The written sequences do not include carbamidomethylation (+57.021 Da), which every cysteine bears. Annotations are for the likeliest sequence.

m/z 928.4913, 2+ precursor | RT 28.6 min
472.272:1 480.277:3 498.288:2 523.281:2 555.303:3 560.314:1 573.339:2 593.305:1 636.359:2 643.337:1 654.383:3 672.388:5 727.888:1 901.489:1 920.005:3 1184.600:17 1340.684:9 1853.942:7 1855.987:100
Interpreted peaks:
  901.489 y(7)
  1340.684 y(12)
  672.388 b(7)
  1184.600 b(12)
  498.288 b(5)-H2O
  555.303 b(6)-H2O
  654.383 b(7)-H2O
  1855.987 prec
Rank 1: SLTTIGVPADTQHQIFK
Chance of being right: 90%
Modifications: none
Elemental formula: C83H134N22O26
Calculated mass: 1854.9840 Da
Source protein: Myosin-2 (PDIGIT_LOCUS6387, A0A9W4XIM7)
Species: Periconia digitata
Neutral mass: 1854.968 Da

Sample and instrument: The sample material stems from Periconia digitata. Experimental condition: strain: Y3 (CNCM I-4278); material: mycelium. For digestion, trypsin was used. MS used: timsTOF Pro.